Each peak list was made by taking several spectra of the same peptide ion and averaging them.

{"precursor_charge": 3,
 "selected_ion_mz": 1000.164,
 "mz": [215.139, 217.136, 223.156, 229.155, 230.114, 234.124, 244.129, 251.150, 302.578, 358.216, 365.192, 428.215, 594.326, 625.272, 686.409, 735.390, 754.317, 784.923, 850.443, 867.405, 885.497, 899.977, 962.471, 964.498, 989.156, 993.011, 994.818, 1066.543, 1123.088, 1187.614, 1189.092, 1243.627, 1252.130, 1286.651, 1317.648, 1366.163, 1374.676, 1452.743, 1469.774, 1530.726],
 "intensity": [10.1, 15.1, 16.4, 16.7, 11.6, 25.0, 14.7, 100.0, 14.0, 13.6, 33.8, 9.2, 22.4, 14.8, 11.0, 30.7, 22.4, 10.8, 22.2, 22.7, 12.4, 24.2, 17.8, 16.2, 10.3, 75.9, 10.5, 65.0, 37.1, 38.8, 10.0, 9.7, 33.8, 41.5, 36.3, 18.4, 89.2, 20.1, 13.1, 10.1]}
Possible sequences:
  LHNMEELFGEVMVPTEEVVEIRGGQR (very strong, 99%)
PTMs: none
Theoretical neutral mass: 2997.4688 Da
Intensity explained: 76%
Cleavages seen: 14 of 25
Identified fragments: 686.41 y6, 1469.77 y13, 735.39 y13(2+), 784.92 y14(2+), 850.44 y15(2+), 899.98 y16(2+), 964.50 y17(2+), 993.01 y18(2+), 1066.54 y19(2+), 1123.09 y20(2+), 1187.61 y21(2+), 1252.13 y22(2+), 1317.65 y23(2+), 1374.68 y24(2+), 962.47 y25(3+), 251.15 b2, 365.19 b3, 625.27 b5, 754.32 b6, 867.41 b7, 1452.74 y13-NH3, 1243.63 y22-NH3(2+), 1366.16 y24-NH3(2+), 223.16 a2

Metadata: The sample was taken from Escherichia coli. Fragmentation was carried out by HCD.